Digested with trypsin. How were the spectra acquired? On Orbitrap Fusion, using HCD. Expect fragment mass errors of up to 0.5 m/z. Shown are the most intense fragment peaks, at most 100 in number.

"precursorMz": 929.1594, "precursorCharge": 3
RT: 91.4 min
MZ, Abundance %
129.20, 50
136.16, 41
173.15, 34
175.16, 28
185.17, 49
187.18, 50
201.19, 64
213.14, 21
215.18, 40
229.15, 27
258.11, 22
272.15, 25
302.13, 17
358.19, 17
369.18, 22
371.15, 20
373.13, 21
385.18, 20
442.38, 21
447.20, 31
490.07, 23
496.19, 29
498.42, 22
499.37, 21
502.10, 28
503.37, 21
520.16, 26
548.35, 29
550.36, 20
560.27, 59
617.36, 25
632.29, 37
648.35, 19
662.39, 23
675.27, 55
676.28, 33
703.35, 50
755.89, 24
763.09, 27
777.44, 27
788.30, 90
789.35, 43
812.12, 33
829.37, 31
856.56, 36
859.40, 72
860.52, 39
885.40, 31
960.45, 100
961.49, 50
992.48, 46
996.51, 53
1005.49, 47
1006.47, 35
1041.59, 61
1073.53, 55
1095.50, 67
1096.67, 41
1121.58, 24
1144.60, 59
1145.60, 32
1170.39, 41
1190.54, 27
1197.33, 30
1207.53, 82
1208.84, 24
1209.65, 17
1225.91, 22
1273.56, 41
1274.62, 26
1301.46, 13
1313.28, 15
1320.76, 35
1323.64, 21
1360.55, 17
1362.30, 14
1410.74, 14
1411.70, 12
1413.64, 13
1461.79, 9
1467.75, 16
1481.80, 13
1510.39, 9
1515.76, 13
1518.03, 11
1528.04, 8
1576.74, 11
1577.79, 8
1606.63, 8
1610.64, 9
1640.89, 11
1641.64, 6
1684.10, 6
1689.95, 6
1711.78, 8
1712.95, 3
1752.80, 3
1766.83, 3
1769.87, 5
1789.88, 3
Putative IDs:
#1 EVRLPSGGSIVIDSTEALTAIDINSAR selected as M+1: 85%
Mods: none
Chemical formula: C118H202N34O43
Monoisotopic mass: 2783.4665 Da
Matched intensity: 43%
Bonds covered: 18 of 26
What each peak is: y(9)+ (960.45) | y(7)+ (788.30) | y(8)+ (859.40) | y(22)++ or b(11)+ (1095.50) | a(2)+ (201.19) | y(11)+ (1144.60) | y(5)+ (560.27) | y(10)+ (1073.53) | y(6)+ (675.27) | b(10)+ (996.51) | y(9)+ isotope (961.49) | y(7)+ isotope (789.35) | y(12)+ (1273.56) | y(8)+ isotope (860.52) | b(17)++ (856.56) | y(11)+ isotope (1145.60) | y(4)+ (447.20) | b(11)++ (548.35) | y(1)+ (175.16) | b(2)+ (229.15) | b(12)-H2O+ (1190.54) | y(12)+ isotope (1274.62) | b(13)++ (662.39) | b(13)+ (1323.64) | b(9)++ (442.38) | b(3)+ (385.18) | b(14)+ (1410.74) | b(14)+ isotope (1411.70) | y(15)+ (1576.74) | b(16)+ (1640.89) | y(14)+ (1461.79) | b(17)+ (1711.78) | y(15)+ isotope (1577.79) | y(16)+ (1689.95) | b(17)+ isotope (1712.95)